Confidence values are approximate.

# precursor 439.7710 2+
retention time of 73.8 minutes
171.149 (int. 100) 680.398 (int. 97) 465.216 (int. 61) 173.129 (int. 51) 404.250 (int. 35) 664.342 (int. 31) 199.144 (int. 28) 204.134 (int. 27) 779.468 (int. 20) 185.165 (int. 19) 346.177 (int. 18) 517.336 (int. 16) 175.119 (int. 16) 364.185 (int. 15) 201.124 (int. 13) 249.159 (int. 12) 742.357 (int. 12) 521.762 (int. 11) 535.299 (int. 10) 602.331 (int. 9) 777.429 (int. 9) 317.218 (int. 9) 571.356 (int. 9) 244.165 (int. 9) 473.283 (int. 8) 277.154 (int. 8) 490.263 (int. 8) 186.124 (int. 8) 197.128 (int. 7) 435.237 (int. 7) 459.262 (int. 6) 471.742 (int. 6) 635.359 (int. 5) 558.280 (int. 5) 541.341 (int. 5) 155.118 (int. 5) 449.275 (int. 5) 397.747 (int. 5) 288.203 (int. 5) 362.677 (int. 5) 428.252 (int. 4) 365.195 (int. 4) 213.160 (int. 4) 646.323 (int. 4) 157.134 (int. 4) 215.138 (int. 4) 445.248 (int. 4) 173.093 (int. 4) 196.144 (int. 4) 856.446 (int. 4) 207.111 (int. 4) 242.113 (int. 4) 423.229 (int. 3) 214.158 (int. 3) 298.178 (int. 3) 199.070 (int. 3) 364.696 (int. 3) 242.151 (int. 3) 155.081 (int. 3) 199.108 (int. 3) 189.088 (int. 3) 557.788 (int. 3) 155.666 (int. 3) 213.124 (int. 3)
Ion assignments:
  171.149 a(2)
  680.398 y(6)
  173.129 LS-CO internal
  404.250 y(4)
  199.144 b(2)
  204.134 y(2)
  779.468 y(7)
  346.177 YLS-H2O internal
  517.336 y(5)
  364.185 YLS internal
  201.124 LS internal
  249.159 YL-CO internal
  317.218 y(3)
  277.154 YL internal
  186.124 y(2)-H2O
Top hit: VVYLSIGK (confidence 0.99)
PTMs: none
Formula: C42H71N9O11
Mass error: +0.2 ppm
Explained intensity: 56%
Bonds covered: 6 of 7
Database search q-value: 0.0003
Protein match: Probable DNA ligase (lig, O67398)
Location: 41-48

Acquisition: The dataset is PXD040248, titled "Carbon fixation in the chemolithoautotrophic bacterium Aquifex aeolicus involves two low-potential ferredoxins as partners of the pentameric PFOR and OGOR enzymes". Taxonomy: Aquifex aeolicus. Recorded for this sample: strain: VF5; material: cells; medium: SME mineral medium with H2/CO2 and thiosulfate; time: late exponential phase; extract: soluble fraction. Digested with trypsin. Measured on Q Exactive (HCD).